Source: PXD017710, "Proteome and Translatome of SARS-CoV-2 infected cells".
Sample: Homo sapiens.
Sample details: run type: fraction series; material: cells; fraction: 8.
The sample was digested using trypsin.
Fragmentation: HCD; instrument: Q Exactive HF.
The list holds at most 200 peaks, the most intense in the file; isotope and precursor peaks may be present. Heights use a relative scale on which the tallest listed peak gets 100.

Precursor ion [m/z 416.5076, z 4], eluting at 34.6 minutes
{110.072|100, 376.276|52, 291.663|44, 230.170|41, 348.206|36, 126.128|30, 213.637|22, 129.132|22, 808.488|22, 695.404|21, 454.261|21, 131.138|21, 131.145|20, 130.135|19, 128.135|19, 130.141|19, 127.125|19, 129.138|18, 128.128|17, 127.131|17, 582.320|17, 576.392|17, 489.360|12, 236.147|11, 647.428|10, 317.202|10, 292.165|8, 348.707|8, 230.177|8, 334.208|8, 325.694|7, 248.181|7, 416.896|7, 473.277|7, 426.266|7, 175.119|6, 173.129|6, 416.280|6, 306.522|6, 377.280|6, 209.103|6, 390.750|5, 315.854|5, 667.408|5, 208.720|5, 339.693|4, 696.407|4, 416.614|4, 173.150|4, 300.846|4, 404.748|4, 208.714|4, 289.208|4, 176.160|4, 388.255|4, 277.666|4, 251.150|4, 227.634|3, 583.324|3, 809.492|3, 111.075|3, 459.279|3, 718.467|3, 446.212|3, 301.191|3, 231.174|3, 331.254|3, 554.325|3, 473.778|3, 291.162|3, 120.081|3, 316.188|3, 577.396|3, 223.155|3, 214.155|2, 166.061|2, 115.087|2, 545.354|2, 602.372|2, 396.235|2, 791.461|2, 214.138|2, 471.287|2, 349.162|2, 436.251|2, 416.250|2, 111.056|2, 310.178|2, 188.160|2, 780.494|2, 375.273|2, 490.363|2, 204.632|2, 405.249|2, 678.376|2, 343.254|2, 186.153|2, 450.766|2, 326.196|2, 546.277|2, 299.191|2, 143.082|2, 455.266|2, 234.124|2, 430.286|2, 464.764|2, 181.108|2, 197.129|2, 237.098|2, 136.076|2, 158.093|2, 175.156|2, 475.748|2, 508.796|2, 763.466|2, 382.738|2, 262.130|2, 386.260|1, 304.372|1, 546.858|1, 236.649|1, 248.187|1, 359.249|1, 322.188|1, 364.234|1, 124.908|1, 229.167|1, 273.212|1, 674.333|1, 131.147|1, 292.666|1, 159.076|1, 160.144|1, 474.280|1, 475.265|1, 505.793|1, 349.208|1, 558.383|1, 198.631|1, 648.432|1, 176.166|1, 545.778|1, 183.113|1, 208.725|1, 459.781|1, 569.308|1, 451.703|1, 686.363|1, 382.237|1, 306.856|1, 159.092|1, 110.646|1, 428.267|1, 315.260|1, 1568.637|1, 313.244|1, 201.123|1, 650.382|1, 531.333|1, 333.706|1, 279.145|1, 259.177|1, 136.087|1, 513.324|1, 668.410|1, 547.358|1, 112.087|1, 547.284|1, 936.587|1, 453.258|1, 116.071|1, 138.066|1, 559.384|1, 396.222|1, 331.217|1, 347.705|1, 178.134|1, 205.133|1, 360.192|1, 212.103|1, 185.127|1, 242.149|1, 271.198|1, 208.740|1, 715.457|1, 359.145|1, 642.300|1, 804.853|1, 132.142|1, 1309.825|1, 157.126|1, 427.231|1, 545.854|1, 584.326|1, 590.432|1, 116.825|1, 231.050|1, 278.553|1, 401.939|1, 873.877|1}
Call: (tmt)-SHQLIHAASLK(tmt)
Certainty: 99%
Competing matches: none found
Molecular formula: C69[13C]8H129N19[15N]2O19
Theoretical neutral mass: 1661.9983 Da
Intensity explained: 75%
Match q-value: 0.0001
Protein match: Zinc finger CCCH-type antiviral protein 1-like (ZC3HAV1L, Q96H79)
Location: 210-220
Organism: Homo sapiens
Observed mass: 1662.001 Da
Identified fragments: imm. H = 110.072, imm. H iso1 = 111.075, internal AA-CO = 115.087, reporter = 126.128, reporter = 127.125, reporter = 127.131, reporter = 128.128, reporter = 128.135, reporter = 129.132, reporter = 129.138, reporter = 130.135, reporter = 130.141, reporter = 131.138, reporter = 131.145, reporter = 131.147, reporter iso1 = 132.142, internal AA = 143.082, internal AS = 159.076, internal SL-CO = 173.129, internal HA-CO = 181.108, internal SL-H2O = 183.113, internal SL = 201.123, internal HA = 209.103, internal QL-CO = 214.155, internal IH-CO = 223.155, b2++ = 227.634, cleaved tag = 230.170, cleaved tag iso1 = 231.174, internal QL = 242.149, internal IH = 251.150, a1 = 289.208, b3++ = 291.663, b3++ iso1 = 292.165, b3++ iso2 = 292.666, b6+++ = 315.854, b6+++ iso1 = 316.188, b1 = 317.202, internal IHA = 322.188, b4-NH3++ = 339.693, b4++ = 348.206, b4++ iso1 = 348.707, b4++ iso2 = 349.208, y1-NH3 = 359.249, internal LIH = 364.234, y1 = 376.276, y1 iso1 = 377.280, b5-NH3++ = 396.235, b5++ = 404.748, b5++ iso1 = 405.249, a2 = 426.266, y6++ = 428.267, b2-H2O = 436.251, b2 = 454.261, b2 iso1 = 455.266, b6-NH3++ = 464.764, b6++ = 473.277, b6++ iso1 = 473.778, b6++ iso2 = 474.280, y2 = 489.360, y2 iso1 = 490.363, b7++ = 508.796, a3 = 554.325, y3-H2O = 558.383, y3 = 576.392, y3 iso1 = 577.396, b3 = 582.320, b3 iso1 = 583.324, b3 iso2 = 584.326, y4 = 647.428, y4 iso1 = 648.432, a4 = 667.408, a4 iso1 = 668.410, b4-NH3 = 678.376, b4 = 695.404, b4 iso1 = 696.407, y5 = 718.467, a5 = 780.494, b5-NH3 = 791.461, b5 = 808.488, b5 iso1 = 809.492